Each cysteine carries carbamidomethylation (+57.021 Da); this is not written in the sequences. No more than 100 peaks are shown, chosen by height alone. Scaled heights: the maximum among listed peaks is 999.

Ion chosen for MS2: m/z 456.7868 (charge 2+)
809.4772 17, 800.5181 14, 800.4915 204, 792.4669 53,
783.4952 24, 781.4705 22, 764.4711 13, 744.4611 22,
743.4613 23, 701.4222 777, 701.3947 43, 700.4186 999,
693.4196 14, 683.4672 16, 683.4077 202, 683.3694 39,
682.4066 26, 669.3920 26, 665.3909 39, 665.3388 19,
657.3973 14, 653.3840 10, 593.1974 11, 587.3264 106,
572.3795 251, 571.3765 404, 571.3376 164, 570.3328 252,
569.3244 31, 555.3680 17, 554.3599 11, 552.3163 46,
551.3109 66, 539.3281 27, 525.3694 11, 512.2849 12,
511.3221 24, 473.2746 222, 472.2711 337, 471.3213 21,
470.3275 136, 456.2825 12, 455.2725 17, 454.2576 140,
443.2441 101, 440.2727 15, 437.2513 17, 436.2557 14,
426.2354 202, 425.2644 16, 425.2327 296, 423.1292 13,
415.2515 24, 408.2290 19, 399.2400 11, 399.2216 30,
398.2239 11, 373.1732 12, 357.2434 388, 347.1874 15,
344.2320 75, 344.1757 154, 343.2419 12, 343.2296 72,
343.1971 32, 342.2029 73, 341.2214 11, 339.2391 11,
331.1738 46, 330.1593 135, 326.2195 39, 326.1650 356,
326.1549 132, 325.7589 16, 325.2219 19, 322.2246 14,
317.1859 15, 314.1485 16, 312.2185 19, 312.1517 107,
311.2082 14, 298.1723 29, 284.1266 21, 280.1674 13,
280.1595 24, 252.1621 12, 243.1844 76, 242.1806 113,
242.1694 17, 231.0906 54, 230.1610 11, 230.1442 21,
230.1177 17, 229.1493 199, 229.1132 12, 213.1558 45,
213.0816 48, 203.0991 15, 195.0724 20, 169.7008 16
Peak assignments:
229.1493	y2 +PL
357.2434	y3 +K
470.3275	y4 +L
571.3765	y5 +T
700.4186	y6 +E
213.1558	b2 +LV
342.2029	b3 +E
443.2441	b4 +T
781.4705	b7 +LKP
554.3599	y5-NH3
682.4066	y6-H2O
683.4077	y6-NH3
425.2327	b4-H2O
415.2515	a4
229.1132	int. VE
312.1517	int. VET-H2O
325.2219	int. TLK-H2O
326.1650	int. ETL-H2O
330.1593	int. VET
343.2296	int. TLK
344.1757	int. ETL
472.2711	int. ETLK
473.2746	int. ETLK M+1
572.3795	y5 M+1
701.4222	y6 M+1
Best hit: LVETLKPL
Estimated confidence: very high, 98%
Molecular formula: C43H77N9O12
Precursor error: -11.1 ppm
Bond coverage: 6 of 7
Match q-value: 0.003
Measured neutral mass: 911.559 Da
Order not shown by the fragments: L1-V2

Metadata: Digest: trypsin.